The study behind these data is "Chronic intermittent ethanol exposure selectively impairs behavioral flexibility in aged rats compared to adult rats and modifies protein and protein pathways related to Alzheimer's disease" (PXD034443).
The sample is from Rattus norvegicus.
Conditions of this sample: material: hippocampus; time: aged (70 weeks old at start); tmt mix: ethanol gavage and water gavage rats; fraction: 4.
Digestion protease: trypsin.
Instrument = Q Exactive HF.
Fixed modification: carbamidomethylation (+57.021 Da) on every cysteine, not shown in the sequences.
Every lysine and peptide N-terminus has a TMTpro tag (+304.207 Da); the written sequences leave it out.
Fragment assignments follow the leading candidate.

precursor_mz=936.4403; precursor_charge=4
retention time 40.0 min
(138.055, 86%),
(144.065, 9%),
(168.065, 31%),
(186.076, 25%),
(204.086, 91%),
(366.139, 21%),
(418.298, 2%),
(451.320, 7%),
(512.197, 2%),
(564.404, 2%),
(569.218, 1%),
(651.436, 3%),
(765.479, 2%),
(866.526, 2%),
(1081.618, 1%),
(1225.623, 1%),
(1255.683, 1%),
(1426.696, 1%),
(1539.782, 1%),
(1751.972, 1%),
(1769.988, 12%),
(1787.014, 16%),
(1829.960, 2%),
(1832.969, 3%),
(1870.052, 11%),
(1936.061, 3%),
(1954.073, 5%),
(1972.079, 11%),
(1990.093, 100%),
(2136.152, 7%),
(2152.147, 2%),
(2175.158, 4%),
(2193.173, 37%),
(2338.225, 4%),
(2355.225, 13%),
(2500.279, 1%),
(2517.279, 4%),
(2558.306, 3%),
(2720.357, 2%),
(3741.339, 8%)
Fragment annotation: y1 +K (451.320); y2 +L (564.404); y3 +S (651.436); y4 +N (765.479); y5 +T (866.526); y7 +SQ (1081.618); y9 +SS (1255.683); b1 +L (418.298); ox HexNAc fragment (138.055); ox HexNAc fragment (144.065); ox HexNAc-2H2O (168.065); ox HexNAc-H2O (186.076); ox HexNAc (204.086); ox HexHexNAc (366.139); ox HexHexNAcFuc (512.197); Y0 (1787.014); Y1 (1990.093); Y1+Fuc (2136.152); Y2 (2193.173); Y3 (2355.225); Y4 (2517.279)
Possible identities:
* LNSSSQTNSLK plus an N-glycan near 1956 Da; its composition is open - fairly high, 90%
Observed mass: 3741.732 Da